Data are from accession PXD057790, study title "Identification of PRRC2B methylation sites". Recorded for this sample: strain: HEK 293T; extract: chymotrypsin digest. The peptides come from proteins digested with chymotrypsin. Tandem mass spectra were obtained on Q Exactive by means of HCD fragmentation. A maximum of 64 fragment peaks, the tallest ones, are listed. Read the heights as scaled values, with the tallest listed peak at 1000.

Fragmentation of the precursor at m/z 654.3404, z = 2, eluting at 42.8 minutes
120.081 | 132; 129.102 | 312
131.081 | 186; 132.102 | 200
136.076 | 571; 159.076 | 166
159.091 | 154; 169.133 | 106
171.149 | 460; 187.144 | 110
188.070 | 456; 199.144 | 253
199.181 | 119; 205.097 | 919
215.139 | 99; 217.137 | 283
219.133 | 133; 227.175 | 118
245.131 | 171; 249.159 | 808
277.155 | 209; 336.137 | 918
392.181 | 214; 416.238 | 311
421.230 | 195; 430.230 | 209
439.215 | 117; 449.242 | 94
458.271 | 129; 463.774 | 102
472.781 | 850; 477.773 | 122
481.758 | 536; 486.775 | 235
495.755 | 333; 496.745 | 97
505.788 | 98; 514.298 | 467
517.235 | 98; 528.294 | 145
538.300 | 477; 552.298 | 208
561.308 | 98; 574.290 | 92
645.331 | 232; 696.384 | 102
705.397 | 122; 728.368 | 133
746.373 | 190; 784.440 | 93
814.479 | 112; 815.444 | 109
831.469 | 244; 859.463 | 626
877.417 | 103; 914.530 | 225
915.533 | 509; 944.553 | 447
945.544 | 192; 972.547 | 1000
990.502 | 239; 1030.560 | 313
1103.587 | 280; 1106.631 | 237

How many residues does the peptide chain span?
Residues: 11.

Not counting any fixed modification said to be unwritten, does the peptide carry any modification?
No modification to report.

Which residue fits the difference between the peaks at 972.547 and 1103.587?
gap=131.040; residue=methionine (M); residue mass=131.040

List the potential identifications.
#1 SASRDKTIIMW (0.99)

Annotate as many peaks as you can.
a2: 131.081
b2: 159.076
imm W: 159.091
y1: 205.097
y2: 336.137
b8-H2O++: 421.230
b8++: 430.230
b9-H2O++: 477.773
b9++: 486.775
b5: 517.235
b10++: 552.298
b6: 645.331
b7-H2O: 728.368
b7: 746.373
a8: 831.469
b8: 859.463
a9: 944.553
b9: 972.547
b10: 1103.587

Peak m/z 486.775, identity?
For m/z 486.775, the assignment is b9++: the first 9 residues (SASRDKTII), charge 2+.